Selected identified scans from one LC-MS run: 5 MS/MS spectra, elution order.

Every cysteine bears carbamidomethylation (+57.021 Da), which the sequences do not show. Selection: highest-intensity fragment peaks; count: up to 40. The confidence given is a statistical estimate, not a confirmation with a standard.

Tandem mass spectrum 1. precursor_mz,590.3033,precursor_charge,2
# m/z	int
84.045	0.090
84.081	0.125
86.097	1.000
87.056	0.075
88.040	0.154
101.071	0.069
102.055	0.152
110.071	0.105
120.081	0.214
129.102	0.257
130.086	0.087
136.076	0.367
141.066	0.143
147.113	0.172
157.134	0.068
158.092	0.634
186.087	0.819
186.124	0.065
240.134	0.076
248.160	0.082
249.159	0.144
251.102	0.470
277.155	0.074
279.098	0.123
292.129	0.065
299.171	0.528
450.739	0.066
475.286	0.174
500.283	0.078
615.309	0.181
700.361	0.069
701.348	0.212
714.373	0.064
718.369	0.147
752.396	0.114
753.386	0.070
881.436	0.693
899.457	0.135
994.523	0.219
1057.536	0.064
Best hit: NAIYQN(+0.98)NLTK
Estimated confidence: 85%
Runners-up: NAIYQ(+0.98)NNLTK 5%
The doubt is over which residue is modified.
Modifications: deamidation on N6 | Protein match: Glutathione reductase, mitochondrial (GSR, P00390) | Protein positions: 155-164 | Order not shown by the fragments: N1-A2, Q5-N6, N7-L8
Peak labels for the leading candidate: {"L/I immonium": 86.10, "b2+": 186.09, "y7+": 881.44, "a2+": 158.09, "b3+": 299.17, "Y immonium": 136.08, "y1-H2O+": 129.10, "y8+": 994.52, "y6-NH3+": 701.35, "y4+": 475.29, "y1+": 147.11, "y6+": 718.37, "int IY-CO": 249.16, "K-NH3 immonium": 84.08, "Q-NH3 immonium": 84.05, "y1-NH3+": 130.09, "y2+": 248.16, "a1+": 87.06, "int IY": 277.16, "y6-H2O+": 700.36, "Q immonium": 101.07, "int YQ": 292.13}

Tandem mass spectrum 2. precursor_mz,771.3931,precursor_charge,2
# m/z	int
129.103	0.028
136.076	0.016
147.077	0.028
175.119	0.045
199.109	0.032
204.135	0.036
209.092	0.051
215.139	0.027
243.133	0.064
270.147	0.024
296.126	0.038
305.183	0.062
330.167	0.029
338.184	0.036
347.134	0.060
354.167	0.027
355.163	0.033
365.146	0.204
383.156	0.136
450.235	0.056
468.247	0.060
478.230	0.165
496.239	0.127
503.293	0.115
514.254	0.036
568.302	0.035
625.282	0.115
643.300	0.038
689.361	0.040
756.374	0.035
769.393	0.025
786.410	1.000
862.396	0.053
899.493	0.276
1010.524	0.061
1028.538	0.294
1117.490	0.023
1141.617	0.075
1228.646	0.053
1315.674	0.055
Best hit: EPSSLELPADTVQR
Estimated confidence: 99%
Modifications: none | Protein match: Kynureninase (KYNU, Q16719) | Protein positions: 2-15 | Order not shown by the fragments: E1-P2, A9-D10, T11-Q13
Peak labels: {"y7+": 786.41, "y9+": 1028.54, "y8+": 899.49, "b4-H2O+": 383.16, "b5-H2O+": 496.24, "b6-H2O+": 625.28, "y4+": 503.29, "y10+": 1141.62, "int LE": 243.13, "y9-H2O+": 1010.52, "y12+": 1315.67, "y11+": 1228.65, "b2-H2O+": 209.09, "y1+": 175.12, "y6+": 689.36, "b3-H2O+": 296.13, "b6+": 643.30, "b5+": 514.25, "b7+": 756.37, "a2+": 199.11, "int SLE": 330.17, "int LE-CO": 215.14, "y7-NH3+": 769.39}

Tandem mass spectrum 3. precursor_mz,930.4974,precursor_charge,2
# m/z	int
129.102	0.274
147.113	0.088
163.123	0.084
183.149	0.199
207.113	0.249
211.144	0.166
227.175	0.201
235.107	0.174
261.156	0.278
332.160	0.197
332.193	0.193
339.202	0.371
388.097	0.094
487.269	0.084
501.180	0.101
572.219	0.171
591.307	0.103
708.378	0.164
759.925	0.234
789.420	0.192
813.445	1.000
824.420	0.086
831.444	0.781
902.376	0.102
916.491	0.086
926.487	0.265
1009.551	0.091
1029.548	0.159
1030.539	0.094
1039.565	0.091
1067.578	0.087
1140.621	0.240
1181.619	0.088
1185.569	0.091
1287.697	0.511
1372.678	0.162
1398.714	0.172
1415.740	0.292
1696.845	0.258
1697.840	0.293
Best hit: SFPLQFTLHCALLANK
Estimated confidence: 99%
Modifications: only the fixed ones | Protein match: Leucine-rich PPR motif-containing protein, mitochondrial (LRPPRC, P42704) | Protein positions: 404-419 | Order not shown by the fragments: S1-F2, C10-L13
Peak labels: {"y14++": 813.45, "y11+": 1287.70, "int PLQ": 339.20, "b15-NH3+ M+1": 1697.84, "y2+": 261.16, "y1-H2O+": 129.10, "y8+": 926.49, "b15-NH3+": 1696.85, "a2+": 207.11, "y10+": 1140.62, "int LL": 227.18, "int PL-CO": 183.15, "b3+": 332.16, "y3+": 332.19, "y7+": 789.42, "b2+": 235.11, "int PL": 211.14, "y12++": 708.38, "y9+": 1039.57, "y1+": 147.11, "b8-H2O+": 916.49}

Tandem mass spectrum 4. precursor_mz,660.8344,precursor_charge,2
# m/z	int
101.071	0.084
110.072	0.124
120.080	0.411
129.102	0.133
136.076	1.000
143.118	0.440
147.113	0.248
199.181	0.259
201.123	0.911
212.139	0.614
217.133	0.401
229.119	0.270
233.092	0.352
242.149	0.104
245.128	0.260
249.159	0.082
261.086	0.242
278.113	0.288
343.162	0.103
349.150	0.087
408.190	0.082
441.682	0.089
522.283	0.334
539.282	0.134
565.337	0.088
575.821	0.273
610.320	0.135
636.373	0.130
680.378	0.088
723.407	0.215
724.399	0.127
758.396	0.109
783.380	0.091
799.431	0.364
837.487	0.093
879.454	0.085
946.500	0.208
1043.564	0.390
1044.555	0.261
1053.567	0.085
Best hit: YNPFYAFLASK
Estimated confidence: 99%
Modifications: none | Protein match: Nucleolar MIF4G domain-containing protein 1 (NOM1, Q5C9Z4) | Protein positions: 703-713 | Order not shown by the fragments: Y1-N2, F7-S10
Peak labels: {"Y immonium": 136.08, "F immonium": 120.08, "y9+": 1043.56, "y7+": 799.43, "y9++": 522.28, "b2+": 278.11, "y1+": 147.11, "b2-NH3+": 261.09, "y8+": 946.50, "y1-H2O+": 129.10, "y6+": 636.37, "y5+": 565.34, "int PFY": 408.19}

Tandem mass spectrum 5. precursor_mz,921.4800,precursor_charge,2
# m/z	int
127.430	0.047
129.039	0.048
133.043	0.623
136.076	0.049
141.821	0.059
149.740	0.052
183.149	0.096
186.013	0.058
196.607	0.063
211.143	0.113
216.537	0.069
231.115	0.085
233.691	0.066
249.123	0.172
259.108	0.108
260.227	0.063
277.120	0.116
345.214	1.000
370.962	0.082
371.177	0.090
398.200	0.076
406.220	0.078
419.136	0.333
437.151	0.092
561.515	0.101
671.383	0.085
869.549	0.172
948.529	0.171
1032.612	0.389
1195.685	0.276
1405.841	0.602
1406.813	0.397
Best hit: EFCPLYYLLNAIPTK
Estimated confidence: 90%
Modifications: only the fixed ones | Protein match: Tectonin beta-propeller repeat-containing protein 2 (TECPR2, O15040) | Protein positions: 12-26 | Order not shown by the fragments: E1-F2, P4-L5, L8-I12, P13-K15
Peak labels: {"y3+": 345.21, "C(cam) immonium": 133.04, "y9+": 1032.61, "b3-H2O+": 419.14, "y10+": 1195.69, "y8+": 869.55, "a2+": 249.12, "b2+": 277.12, "int PL": 211.14, "b2-H2O+": 259.11, "int PL-CO": 183.15, "b3+": 437.15, "int CPL": 371.18, "Y immonium": 136.08}

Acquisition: Taxon: Homo sapiens. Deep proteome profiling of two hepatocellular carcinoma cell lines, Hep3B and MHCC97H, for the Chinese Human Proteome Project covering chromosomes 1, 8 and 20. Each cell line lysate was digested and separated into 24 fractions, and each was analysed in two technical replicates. Tandem mass spectra were obtained by HCD.